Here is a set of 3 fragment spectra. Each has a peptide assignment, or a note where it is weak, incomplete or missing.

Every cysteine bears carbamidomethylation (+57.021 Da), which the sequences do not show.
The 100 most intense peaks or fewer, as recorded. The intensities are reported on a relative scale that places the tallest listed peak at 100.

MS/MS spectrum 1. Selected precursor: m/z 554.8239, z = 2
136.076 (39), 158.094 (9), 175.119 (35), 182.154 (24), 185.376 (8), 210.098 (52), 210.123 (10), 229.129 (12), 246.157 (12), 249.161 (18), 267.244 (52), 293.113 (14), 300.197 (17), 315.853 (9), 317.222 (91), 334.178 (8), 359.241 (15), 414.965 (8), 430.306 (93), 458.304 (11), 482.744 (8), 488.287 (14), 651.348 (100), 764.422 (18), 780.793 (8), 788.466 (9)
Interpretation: no confident match
Precursor neutral mass: 1107.633 Da

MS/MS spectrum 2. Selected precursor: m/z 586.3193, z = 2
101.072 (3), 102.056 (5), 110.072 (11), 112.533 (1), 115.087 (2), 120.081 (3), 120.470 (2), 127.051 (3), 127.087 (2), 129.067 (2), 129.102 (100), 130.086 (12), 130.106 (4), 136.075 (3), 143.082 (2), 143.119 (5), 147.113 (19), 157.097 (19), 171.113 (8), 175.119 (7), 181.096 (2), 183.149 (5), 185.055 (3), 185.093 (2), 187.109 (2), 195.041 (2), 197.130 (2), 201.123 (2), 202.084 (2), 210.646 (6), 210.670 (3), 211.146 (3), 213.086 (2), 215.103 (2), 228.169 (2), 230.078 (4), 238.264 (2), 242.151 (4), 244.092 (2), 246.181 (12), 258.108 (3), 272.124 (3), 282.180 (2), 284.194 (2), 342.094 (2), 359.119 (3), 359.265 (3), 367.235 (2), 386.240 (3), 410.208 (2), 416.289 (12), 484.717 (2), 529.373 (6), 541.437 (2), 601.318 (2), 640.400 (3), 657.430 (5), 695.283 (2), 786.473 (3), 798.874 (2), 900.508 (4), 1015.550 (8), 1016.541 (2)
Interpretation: unassigned
Precursor neutral mass: 1170.624 Da

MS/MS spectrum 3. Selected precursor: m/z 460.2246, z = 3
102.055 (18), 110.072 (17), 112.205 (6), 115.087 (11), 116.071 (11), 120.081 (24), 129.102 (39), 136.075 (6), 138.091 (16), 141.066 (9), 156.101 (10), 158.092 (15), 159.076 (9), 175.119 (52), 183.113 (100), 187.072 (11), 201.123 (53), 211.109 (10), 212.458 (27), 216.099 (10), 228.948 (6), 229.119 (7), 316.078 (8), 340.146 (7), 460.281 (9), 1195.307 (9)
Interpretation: no peptide assigned
Precursor neutral mass: 1377.652 Da

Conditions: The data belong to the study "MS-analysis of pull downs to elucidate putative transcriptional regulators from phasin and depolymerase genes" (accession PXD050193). The biological material was derived from Cupriavidus necator H16. Biotinylated promoter DNA on streptavidin magnetic beads pulled down proteins from French-press lysates. Eluates were separated by SDS-PAGE, then in-gel reduced, alkylated and trypsin-digested, and desalted on C18 StageTips. Analysis used a 50 cm C18 nanoLC column on a Q Exactive HF, DDA top10 HCD. Experimental condition: strain: Re2058/pCB113 (derived from H16); material: promoter pull-down eluate from crude protein extract; medium: mineral salts medium with canola oil and urea; treatment: promoter DNA pull-down. Proteins were cut into peptides with trypsin. Measurements were performed with Q Exactive HF as the instrument. Charge deconvolution was applied to those fragments whose charge was readable.